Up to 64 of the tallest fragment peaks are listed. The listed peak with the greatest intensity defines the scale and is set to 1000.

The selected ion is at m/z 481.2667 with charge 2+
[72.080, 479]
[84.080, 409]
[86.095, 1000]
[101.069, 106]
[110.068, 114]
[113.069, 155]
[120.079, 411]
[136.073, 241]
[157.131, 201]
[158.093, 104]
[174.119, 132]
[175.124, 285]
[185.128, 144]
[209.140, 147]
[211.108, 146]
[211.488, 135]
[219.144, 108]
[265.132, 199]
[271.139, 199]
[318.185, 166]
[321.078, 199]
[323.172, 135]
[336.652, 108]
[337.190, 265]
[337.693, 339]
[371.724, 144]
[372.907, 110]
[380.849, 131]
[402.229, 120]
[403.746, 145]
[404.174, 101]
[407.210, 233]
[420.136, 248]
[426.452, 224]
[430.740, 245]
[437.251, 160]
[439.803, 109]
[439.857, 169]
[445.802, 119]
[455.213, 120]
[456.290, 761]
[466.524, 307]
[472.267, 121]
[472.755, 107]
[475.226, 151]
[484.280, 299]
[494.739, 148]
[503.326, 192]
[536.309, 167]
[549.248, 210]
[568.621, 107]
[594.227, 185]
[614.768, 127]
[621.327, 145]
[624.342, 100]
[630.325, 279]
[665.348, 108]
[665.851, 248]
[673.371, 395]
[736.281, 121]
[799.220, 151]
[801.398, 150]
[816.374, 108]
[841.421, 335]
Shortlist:
1. [+27.9949]-FLHVVYR 40%
Precursor neutral mass: 960.519 Da
Peak annotations:
[72.080, 479] (Imm-V)
[84.080, 409] (unassigned)
[86.095, 1000] (Imm-L/I)
[101.069, 106] (unassigned)
[110.068, 114] (Imm-H)
[113.069, 155] (unassigned)
[120.079, 411] (Imm-F)
[136.073, 241] (Imm-Y)
[157.131, 201] (unassigned)
[158.093, 104] (y1-17)
[174.119, 132] (unassigned)
[175.124, 285] (unassigned)
[185.128, 144] (unassigned)
[209.140, 147] (unassigned)
[211.108, 146] (unassigned)
[211.488, 135] (unassigned)
[219.144, 108] (unassigned)
[265.132, 199] (unassigned)
[271.139, 199] (b2-18)
[318.185, 166] (unassigned)
[321.078, 199] (unassigned)
[323.172, 135] (unassigned)
[336.652, 108] (unassigned)
[337.190, 265] (y5^2+)
[337.693, 339] (unassigned)
[371.724, 144] (unassigned)
[372.907, 110] (unassigned)
[380.849, 131] (unassigned)
[402.229, 120] (unassigned)
[403.746, 145] (unassigned)
[404.174, 101] (unassigned)
[407.210, 233] (unassigned)
[420.136, 248] (unassigned)
[426.452, 224] (unassigned)
[430.740, 245] (unassigned)
[437.251, 160] (y3)
[439.803, 109] (unassigned)
[439.857, 169] (unassigned)
[445.802, 119] (unassigned)
[455.213, 120] (unassigned)
[456.290, 761] (unassigned)
[466.524, 307] (unassigned)
[472.267, 121] (parent-18^2+)
[472.755, 107] (parent-17^2+)
[475.226, 151] (unassigned)
[484.280, 299] (unassigned)
[494.739, 148] (unassigned)
[503.326, 192] (unassigned)
[536.309, 167] (y4)
[549.248, 210] (unassigned)
[568.621, 107] (unassigned)
[594.227, 185] (unassigned)
[614.768, 127] (unassigned)
[621.327, 145] (unassigned)
[624.342, 100] (b5)
[630.325, 279] (unassigned)
[665.348, 108] (unassigned)
[665.851, 248] (unassigned)
[673.371, 395] (y5)
[736.281, 121] (unassigned)
[799.220, 151] (unassigned)
[801.398, 150] (unassigned)
[816.374, 108] (unassigned)
[841.421, 335] (unassigned)

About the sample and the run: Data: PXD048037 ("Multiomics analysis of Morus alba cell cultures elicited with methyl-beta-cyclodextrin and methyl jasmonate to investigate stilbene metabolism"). Source organism: Morus alba. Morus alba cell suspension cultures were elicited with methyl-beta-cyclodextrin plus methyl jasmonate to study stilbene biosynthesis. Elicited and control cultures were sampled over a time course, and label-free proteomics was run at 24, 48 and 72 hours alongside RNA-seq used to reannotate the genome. The sample: material: suspension culture cells; extract: total protein, phenol extraction, tryptic digest. Enzymatic digestion was performed using trypsin. Spectra were recorded on 6550 iFunnel Q-TOF LC/MS using CID fragmentation.